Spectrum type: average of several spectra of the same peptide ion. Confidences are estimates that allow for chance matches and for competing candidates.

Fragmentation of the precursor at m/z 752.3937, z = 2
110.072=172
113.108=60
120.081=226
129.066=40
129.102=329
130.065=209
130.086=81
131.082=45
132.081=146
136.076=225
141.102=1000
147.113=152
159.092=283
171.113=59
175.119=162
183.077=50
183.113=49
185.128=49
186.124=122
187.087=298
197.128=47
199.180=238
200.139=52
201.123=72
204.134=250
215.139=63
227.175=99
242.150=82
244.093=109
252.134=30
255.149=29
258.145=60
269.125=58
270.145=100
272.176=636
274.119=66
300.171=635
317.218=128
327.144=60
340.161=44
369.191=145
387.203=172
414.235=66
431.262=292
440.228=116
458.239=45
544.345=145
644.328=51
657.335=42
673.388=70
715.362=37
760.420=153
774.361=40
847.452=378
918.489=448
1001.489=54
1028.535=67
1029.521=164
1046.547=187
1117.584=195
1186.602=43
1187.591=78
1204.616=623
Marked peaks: y1-H2O (129.102) | y1-NH3 (130.086) | y1 (147.113) | immonium W (159.092) | LG internal (171.113) | y2-H2O (186.124) | y2 (204.134) | a2 (272.176) | WS internal (274.119) | b2 (300.171) | y3 (317.218) | b3-H2O (369.191) | b3 (387.203) | y4-NH3 (414.235) | y4 (431.262) | b4-H2O (440.228) | b4 (458.239) | y5 (544.345) | b6 (657.335) | y6 (673.388) | y7 (760.420) | y8 (847.452) | y9 (918.489) | y10-H2O (1028.535) | y10-NH3 (1029.521) | y10 (1046.547) | y11 (1117.584) | y12-H2O (1186.602) | y12 (1204.616)
What it could be:
- LWSAQASSEINLGK, very high, 99%
PTMs: none
Formula: C66H106N18O22
Calculated mass: 1502.7729 Da
Share of listed intensity explained: 60%
Bonds covered: 12 of 13
Order not shown by the fragments: L1-W2

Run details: Taxon: Escherichia coli. Fragmentation = HCD.